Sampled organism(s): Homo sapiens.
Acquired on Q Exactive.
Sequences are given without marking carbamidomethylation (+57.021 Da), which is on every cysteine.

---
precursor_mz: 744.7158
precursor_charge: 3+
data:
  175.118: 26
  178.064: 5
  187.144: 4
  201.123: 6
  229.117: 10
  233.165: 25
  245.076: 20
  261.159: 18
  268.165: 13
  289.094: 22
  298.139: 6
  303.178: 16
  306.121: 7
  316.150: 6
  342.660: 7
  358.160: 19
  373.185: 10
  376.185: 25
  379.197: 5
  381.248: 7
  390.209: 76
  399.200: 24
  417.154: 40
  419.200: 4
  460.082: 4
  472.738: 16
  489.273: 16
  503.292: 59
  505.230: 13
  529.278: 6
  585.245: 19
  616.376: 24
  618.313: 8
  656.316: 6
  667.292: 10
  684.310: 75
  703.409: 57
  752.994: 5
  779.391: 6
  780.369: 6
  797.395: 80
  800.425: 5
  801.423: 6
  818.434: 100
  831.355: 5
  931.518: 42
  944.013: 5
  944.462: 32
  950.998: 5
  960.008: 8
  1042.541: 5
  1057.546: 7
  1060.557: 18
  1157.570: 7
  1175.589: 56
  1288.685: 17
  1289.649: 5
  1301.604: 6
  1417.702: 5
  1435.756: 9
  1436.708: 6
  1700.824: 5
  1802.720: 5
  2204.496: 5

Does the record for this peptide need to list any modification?
No reportable modification.

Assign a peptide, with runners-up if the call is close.
CQQPAVIFIDEIDSLLSQR
Certainty: 99%
Next best: none in contention

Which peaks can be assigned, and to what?
175.118 (y(1) +R); 303.178 (y(2) +Q); 390.209 (y(3) +S); 503.292 (y(4) +L); 616.376 (y(5) +L); 703.409 (y(6) +S); 818.434 (y(7) +D); 931.518 (y(8) +I); 1060.557 (y(9) +E); 1175.589 (y(10) +D); 289.094 (b(2) +CQ); 417.154 (b(3) +Q); 585.245 (b(5) +PA); 684.310 (b(6) +V); 797.395 (b(7) +I); 944.462 (b(8) +F); 1057.546 (b(9) +I); 1301.604 (b(11) +DE); 373.185 (y(3)-NH3); 800.425 (y(7)-H2O); 1042.541 (y(9)-H2O); 1157.570 (y(10)-H2O); 667.292 (b(6)-NH3); 779.391 (b(7)-H2O); 780.369 (b(7)-NH3); 656.316 (a(6)); 201.123 (int SL); 229.117 (int ID); 233.165 (int IF-CO); 245.076 (int DE); 261.159 (int IF); 268.165 (int PAV); 298.139 (int IDS-H2O); 316.150 (int IDS); 358.160 (int IDE); 376.185 (int FID); 381.248 (int PAVI); 489.273 (int IFID); 505.230 (int FIDE)